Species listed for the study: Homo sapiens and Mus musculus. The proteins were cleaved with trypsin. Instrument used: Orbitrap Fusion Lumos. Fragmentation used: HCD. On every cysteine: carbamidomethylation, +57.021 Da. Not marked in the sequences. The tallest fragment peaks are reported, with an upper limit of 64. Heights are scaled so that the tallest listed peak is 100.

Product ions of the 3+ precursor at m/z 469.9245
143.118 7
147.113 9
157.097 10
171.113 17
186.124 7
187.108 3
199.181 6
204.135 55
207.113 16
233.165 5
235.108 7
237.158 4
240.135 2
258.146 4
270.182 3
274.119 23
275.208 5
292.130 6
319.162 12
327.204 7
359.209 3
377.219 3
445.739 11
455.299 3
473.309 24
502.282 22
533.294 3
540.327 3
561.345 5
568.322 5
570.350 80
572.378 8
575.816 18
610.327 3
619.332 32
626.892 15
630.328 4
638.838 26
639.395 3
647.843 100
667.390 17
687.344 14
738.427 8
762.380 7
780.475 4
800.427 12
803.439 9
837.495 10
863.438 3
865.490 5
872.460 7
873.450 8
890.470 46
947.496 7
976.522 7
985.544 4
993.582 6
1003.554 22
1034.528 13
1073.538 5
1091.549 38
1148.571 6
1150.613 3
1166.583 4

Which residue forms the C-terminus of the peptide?
Lysine, symbol K.

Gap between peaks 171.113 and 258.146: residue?
Gap of 87.033 observed, consistent with residue mass 87.032 for serine (S).

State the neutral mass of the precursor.
From (m/z − 1.00728) × 3 we get 1406.752 Da.

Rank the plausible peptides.
* IGSFLSNRTLDGK - 0.99

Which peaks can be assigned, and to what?
647.843 [y12^2], 204.135 [y2], 890.470 [y8], 619.332 [y11^2], 638.838 [y12-H2O^2], 274.119 [int(GSF-H2O)], 502.282 [y9^2], 1003.554 [y9], 575.816 [y10^2], 171.113 [b2], 207.113 [int(SF-CO)], 319.162 [y3], 445.739 [y8^2], 147.113 [y1], 803.439 [y7], 873.450 [y8-NH3], 186.124 [y2-H2O], 235.108 [int(SF)], 872.460 [y8-H2O], 976.522 [b9], 143.118 [a2], 292.130 [int(GSF)], 258.146 [b3], 985.544 [y9-H2O], 187.108 [y2-NH3], 610.327 [y11-H2O^2], 533.294 [y5], 1150.613 [y10], 240.135 [b3-H2O]

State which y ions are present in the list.
y1, y2, y3, y5, y7, y8, y9, y10, y11 and y12.

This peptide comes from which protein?
Centrosomal protein 43 (CEP43, O95684, Homo sapiens), residues 226 to 238.